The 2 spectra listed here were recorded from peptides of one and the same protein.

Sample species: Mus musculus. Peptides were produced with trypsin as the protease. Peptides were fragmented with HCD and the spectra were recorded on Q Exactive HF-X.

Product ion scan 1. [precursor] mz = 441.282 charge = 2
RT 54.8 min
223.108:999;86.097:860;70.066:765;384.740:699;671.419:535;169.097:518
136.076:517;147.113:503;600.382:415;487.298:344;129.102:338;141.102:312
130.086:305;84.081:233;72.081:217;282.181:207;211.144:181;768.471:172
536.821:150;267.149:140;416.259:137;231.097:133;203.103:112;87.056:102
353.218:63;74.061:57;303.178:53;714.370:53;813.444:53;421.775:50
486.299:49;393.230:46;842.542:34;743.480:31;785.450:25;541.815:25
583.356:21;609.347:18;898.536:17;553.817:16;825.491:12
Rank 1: LPALALQR
Posterior probability: 0.99
Peak labels:
  70.07 Imm-P
  86.10 Imm-L/I
  141.10 internal PA-CO
  169.10 internal PA
  211.14 b2
  282.18 b3
  303.18 y2
  353.22 internal PALA
  384.74 y7²⁺
  416.26 y3
  487.30 y4
  583.36 y5-NH3
  600.38 y5
  671.42 y6
  768.47 y7

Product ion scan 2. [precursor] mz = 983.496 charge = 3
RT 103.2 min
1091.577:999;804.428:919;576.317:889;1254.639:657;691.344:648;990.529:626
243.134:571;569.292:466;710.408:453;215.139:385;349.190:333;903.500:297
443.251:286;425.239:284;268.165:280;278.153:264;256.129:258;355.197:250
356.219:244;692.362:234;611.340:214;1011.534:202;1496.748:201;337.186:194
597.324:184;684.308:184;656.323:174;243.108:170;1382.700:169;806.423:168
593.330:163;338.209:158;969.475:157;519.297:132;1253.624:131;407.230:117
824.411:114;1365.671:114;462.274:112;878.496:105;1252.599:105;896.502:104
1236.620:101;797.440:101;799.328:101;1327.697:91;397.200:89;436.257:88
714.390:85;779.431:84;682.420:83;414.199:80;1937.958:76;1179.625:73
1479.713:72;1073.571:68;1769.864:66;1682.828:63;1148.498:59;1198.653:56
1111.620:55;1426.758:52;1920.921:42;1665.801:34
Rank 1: ELLSPAVSVDPASWNQYTSVLN[Deamidated]GGLAMK
Posterior probability: 0.99
Peak labels:
  215.14 a2
  243.11 internal NQ
  243.13 b2
  256.13 internal SPA
  268.17 internal PAV
  278.15 y2
  338.21 b3-H2O
  349.19 y3
  355.20 internal SPAV
  356.22 b3
  425.24 b4-H2O
  443.25 b4
  462.27 y4
  519.30 y5
  569.29 internal PAVSVD
  576.32 y6
  593.33 b6-H2O
  611.34 b6
  684.31 internal PASWNQ
  691.34 y7
  710.41 b7
  779.43 b8-H2O
  797.44 b8
  804.43 y8
  878.50 b9-H2O
  896.50 b9
  903.50 y9
  969.48 y18²⁺
  990.53 y10
  1011.53 b10
  1073.57 y11-H2O
  1091.58 y11
  1179.63 b12
  1236.62 y12-H2O
  1253.62 y24²⁺
  1254.64 y12
  1365.67 y13-NH3
  1382.70 y13
  1479.71 y14-NH3
  1496.75 y14
  1665.80 y15-NH3
  1682.83 y15
  1769.86 y16
  1920.92 y18-NH3
  1937.96 y18

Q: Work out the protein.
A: Sal-like protein 4 (Sall4, Q8BX22).

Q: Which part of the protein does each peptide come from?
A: LPALALQR (745-752), ELLSPAVSVDPASWNQYTSVLNGGLAMK (966-993).

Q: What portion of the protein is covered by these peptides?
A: 36/1067 residues (3%).